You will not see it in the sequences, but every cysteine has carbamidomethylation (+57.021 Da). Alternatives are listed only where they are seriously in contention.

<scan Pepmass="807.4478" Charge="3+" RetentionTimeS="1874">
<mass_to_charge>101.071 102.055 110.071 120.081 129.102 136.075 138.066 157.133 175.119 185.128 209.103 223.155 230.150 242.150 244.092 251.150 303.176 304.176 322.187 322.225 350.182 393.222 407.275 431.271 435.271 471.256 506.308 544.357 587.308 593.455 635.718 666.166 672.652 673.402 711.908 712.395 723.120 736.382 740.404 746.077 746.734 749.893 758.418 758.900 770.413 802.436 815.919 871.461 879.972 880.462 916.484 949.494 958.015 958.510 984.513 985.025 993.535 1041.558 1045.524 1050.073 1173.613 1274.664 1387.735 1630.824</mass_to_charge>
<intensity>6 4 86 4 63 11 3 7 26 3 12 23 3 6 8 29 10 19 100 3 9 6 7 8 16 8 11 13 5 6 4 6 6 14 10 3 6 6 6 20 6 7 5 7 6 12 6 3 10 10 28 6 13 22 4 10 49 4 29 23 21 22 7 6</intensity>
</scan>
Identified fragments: 175.119 is y1 +R, 303.176 is y2 +Q, 431.271 is y3 +K, 544.357 is y4 +L, 673.402 is y5 +E, 802.436 is y6 +E, 916.484 is y7 +N, 1045.524 is y8 +E, 1173.613 is y9 +K, 587.308 is y9^2, 1274.664 is y10 +T, 1387.735 is y11 +L, 758.418 is y12^2 +Q, 1630.824 is y13 +D, 815.919 is y13^2, 879.972 is y14^2 +K, 958.015 is y16^2 +GV, 993.535 is y17^2 +A, 1050.073 is y18^2 +L, 185.128 is b2 +IA, 322.187 is b3 +H, 435.271 is b4 +L, 506.308 is b5 +A, 749.893 is y12-17^2, 871.461 is y14-17^2, 949.494 is y16-17^2, 984.513 is y17-18^2, 985.025 is y17-17^2, 1041.558 is y18-17^2, 304.176 is b3-18, 157.133 is a2, 407.275 is a4, 209.103 is internal AH, 223.155 is internal HL-28, 230.150 is internal TK, 242.150 is internal QL, 244.092 is internal DQ, 251.150 is internal HL, 393.222 is internal AHLA, 471.256 is internal VKDQ, 101.071 is Q immonium, 102.055 is E immonium, 110.071 is H immonium, 958.510 is y16^2+i
Interpretation: IAHLAGVKDQLTKENEELKQR (confidence 99%)
Modifications: none; Monoisotopic mass: 2419.3183 Da; Mass error: +1.3 ppm; Bonds covered: 18 of 20; Protein match: Nucleoprotein TPR (TPR, P12270); Residues: 1564-1584; Taxon: Homo sapiens; Observed mass: 2419.322 Da; Order not shown by the fragments: I1-A2, G6-V7

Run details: The sample under study is from Homo sapiens. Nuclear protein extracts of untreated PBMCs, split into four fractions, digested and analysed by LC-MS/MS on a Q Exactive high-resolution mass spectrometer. Recorded for this sample: material: peripheral blood mononuclear cells; treatment: untreated control; extract: nuclear proteins; method: Q Exactive LC-MS/MS. Digestion: trypsin. Fragmentation: HCD.